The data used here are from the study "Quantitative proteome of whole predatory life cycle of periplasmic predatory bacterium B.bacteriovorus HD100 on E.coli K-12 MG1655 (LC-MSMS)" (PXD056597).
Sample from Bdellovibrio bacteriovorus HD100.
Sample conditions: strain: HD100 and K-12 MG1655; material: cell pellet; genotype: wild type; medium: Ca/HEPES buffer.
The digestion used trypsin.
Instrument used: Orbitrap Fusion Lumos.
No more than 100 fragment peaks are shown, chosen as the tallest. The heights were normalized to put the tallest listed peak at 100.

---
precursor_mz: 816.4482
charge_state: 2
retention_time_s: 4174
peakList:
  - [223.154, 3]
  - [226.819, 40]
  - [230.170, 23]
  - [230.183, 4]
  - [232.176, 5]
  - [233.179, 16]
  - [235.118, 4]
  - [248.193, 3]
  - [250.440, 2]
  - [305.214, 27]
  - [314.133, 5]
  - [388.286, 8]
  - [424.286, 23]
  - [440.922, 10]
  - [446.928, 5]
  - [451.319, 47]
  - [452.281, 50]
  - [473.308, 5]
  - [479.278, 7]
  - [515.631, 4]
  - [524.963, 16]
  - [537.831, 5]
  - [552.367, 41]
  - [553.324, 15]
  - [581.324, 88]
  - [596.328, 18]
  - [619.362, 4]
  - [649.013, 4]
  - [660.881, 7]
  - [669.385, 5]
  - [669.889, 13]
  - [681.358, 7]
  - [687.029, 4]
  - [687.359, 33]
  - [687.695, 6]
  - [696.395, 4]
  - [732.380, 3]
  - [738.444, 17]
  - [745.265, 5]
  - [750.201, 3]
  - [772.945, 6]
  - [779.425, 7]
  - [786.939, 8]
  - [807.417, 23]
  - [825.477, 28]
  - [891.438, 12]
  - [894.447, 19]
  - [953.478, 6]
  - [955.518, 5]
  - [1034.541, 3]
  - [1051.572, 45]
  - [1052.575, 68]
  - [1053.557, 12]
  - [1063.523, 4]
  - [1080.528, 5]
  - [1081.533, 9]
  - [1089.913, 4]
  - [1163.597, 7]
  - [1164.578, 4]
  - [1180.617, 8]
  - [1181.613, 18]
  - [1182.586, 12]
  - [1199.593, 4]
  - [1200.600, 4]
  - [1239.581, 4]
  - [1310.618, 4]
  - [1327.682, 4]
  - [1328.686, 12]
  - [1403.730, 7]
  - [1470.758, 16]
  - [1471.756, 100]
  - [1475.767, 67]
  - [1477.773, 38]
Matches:
1. (tmtpro)-FEPESWTK(tmtpro) (99%)
Formula: C64[13C]14H116N12[15N]4O21
Explained intensity: 40%
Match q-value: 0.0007
Protein match: Valine--tRNA ligase (valS, Q6MQK8)
Location: 385-392
Protein's organism: Bdellovibrio bacteriovorus
Measured neutral mass: 1630.882 Da
Stretches of unproven order: P3-E4
Annotation: [(581.324, "b(2)"), (452.281, "b(1)"), (451.319, "y(1)"), (1051.572, "y(6)"), (552.367, "y(2)"), (825.477, "y(4)"), (305.214, "intact tag"), (807.417, "b(4)"), (424.286, "a(1)"), (894.447, "b(5)"), (738.444, "y(3)"), (553.324, "a(2)"), (1180.617, "y(7)"), (1163.597, "y(7)-NH3"), (779.425, "a(4)"), (1080.528, "b(6)"), (314.133, "internal PES"), (1034.541, "y(6)-NH3")]